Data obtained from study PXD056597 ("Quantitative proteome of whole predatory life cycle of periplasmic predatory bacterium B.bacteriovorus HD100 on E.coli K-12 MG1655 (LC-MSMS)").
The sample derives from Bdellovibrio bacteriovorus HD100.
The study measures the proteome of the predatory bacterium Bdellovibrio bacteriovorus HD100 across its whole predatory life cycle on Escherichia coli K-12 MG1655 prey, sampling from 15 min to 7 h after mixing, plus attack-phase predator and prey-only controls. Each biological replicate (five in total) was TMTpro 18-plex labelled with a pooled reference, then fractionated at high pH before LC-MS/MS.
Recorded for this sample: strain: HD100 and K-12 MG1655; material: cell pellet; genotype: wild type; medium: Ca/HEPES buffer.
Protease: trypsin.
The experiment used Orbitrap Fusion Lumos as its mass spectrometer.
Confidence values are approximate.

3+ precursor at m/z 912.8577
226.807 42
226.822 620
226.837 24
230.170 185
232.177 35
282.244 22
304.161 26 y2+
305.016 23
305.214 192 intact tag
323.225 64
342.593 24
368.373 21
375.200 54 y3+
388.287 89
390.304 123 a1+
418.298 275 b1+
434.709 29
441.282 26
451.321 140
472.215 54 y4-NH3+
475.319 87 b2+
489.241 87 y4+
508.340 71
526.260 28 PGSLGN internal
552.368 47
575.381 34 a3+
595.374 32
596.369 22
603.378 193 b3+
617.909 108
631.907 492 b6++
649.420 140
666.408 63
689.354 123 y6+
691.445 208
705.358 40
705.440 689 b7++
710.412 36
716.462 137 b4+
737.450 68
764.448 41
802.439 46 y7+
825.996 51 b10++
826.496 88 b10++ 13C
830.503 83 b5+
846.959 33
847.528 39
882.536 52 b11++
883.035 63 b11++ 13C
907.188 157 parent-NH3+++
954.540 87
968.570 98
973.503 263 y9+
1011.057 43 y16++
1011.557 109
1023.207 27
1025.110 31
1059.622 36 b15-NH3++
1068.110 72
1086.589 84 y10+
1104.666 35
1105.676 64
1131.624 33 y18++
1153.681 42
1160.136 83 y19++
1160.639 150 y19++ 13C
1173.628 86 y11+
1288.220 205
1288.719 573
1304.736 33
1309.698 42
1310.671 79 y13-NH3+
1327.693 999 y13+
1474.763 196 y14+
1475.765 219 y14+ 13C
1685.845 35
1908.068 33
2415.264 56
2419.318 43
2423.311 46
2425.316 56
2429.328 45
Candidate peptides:
- [TMTpro]-LGQLNK[TMTpro]FPGSLGNLSINAER [99%]
Elemental formula: C109[13C]14H204N30[15N]4O35
Explained intensity: 57%
Backbone bonds with an ion: 15 of 19
Source protein: Branched-chain amino acid transport system substrate-binding protein (livJ, Q6MGQ1)
Protein positions: 514-533
Residues the ladder does not order: P8-G9, G12-N13, S15-I16, E19-R20